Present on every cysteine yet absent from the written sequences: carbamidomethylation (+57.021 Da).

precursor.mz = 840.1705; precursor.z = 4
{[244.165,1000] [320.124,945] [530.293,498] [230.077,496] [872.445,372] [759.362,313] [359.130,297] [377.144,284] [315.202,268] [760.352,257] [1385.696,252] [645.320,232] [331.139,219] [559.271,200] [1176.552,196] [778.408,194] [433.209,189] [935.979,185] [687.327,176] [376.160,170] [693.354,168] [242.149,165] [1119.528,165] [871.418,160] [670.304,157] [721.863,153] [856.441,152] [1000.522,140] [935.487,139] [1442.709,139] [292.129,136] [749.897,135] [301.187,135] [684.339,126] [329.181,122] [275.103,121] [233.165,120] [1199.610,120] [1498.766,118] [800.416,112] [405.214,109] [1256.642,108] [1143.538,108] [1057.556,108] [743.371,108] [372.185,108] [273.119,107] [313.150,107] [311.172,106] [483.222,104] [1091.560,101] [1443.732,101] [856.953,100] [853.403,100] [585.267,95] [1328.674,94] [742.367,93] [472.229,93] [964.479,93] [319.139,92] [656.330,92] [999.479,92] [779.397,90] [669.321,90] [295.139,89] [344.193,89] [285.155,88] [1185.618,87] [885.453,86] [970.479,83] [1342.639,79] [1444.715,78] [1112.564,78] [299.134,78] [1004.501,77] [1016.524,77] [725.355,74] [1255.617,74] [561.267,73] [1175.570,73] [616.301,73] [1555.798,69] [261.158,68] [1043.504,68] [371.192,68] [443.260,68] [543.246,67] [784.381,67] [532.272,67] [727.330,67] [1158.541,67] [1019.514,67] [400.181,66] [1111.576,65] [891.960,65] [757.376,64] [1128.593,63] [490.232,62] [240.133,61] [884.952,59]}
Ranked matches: no confident match
Precursor neutral mass: 3356.653 Da

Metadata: Sample species: Homo sapiens. Conditions of this sample: strain: WiT49; material: cell lysate immunoprecipitate; genotype: CTCF overexpression; treatment: anti-CTCF immunoprecipitation; lysate pretreatment: none. Enzymatic digestion was performed using trypsin. Mass spectrometer: Q Exactive HF. Fragmentation method: HCD.